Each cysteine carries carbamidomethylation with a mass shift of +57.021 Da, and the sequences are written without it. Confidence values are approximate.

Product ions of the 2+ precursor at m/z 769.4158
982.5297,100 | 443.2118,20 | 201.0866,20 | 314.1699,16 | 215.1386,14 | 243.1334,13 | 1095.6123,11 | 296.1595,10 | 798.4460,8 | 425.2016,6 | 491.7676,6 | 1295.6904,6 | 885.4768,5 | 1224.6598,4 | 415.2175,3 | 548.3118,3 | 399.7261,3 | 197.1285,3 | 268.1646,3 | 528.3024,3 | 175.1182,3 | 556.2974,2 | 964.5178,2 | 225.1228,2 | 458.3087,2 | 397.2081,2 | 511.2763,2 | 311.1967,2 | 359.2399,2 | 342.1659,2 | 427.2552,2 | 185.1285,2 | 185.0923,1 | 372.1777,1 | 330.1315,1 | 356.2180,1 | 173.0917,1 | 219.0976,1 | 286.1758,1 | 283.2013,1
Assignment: EIAELPSPNEVALR (99%)
Modified residues: none
Precursor error: +1.5 ppm
Matched intensity: 93%
Cleavages seen: 9 of 13
From protein: DNTP-hexose glycosyl transferase (RAM_03265, A0A9R0NR83)
Organism: Amycolatopsis mediterranei
Order not fixed by the main ion series: E1-I2, P8-E10, A12-L13
Annotated peaks:
175.1182,y1
359.2399,y3
458.3087,y4
798.4460,y7
399.7261,y7²⁺
885.4768,y8
982.5297,y9
491.7676,y9²⁺
1095.6123,y10
548.3118,y10²⁺
1224.6598,y11
1295.6904,y12
243.1334,b2
314.1699,b3
443.2118,b4
556.2974,b5
964.5178,y9-H2O
225.1228,b2-H2O
296.1595,b3-H2O
425.2016,b4-H2O
215.1386,a2
286.1758,a3
415.2175,a4
528.3024,a5
173.0917,internal AE-CO
185.0923,internal PS
185.1285,internal IA
201.0866,internal AE
427.2552,internal IAEL

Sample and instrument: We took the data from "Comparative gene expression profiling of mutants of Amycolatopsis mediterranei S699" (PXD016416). In terms of species, the sample is from Amycolatopsis mediterranei S699. Recorded for this sample: material: cells. Peptides were produced with trypsin as the protease. The measurements were made on Q Exactive.